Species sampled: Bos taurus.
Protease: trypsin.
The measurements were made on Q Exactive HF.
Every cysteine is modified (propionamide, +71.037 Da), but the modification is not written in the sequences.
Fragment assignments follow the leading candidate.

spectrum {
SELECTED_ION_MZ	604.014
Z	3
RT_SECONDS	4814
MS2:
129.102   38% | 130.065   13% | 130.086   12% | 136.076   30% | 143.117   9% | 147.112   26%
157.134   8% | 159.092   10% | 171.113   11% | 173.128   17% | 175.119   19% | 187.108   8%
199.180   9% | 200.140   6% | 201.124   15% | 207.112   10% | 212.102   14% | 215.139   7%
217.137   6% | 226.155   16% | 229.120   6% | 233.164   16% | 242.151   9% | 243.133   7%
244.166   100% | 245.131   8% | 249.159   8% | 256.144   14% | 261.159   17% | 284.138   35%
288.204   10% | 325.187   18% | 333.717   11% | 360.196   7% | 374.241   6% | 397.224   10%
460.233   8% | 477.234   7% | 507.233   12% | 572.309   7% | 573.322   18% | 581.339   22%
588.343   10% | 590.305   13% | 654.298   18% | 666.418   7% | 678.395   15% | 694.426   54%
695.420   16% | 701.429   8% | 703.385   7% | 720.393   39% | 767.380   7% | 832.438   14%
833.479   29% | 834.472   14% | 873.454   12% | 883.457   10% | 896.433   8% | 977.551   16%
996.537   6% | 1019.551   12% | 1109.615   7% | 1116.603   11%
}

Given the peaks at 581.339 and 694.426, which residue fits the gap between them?
Taking the difference yields 113.087, in agreement with leucine or isoleucine (L/I), residue mass 113.084.

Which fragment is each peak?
[(147.11, "y1 +K"), (244.17, "y2 +P"), (460.23, "y4 +TD"), (573.32, "y5 +L"), (720.39, "y6 +F"), (833.48, "y7 +L"), (1019.55, "y8 +W"), (1116.60, "y9 +P"), (171.11, "b2 +IG"), (242.15, "b3 +A"), (581.34, "b6 +KPN"), (694.43, "b7 +I"), (977.55, "b9 +PW"), (129.10, "y1-18"), (130.09, "y1-17"), (226.16, "y2-18"), (143.12, "a2"), (325.19, "int PNI"), (374.24, "int LFL"), (397.22, "int IPW"), (477.23, "int FLTD"), (159.09, "imm W")]

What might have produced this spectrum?
IGAKPNIPWLFLTDPK (prob. 99%)

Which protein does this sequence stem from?
Flavin-containing monooxygenase 3 (FMO3, Q8HYJ9), residues 441 to 456.

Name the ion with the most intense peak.
The peak at m/z 244.166 is the ion y2, which here means the last 2 residues (PK), charge 1+.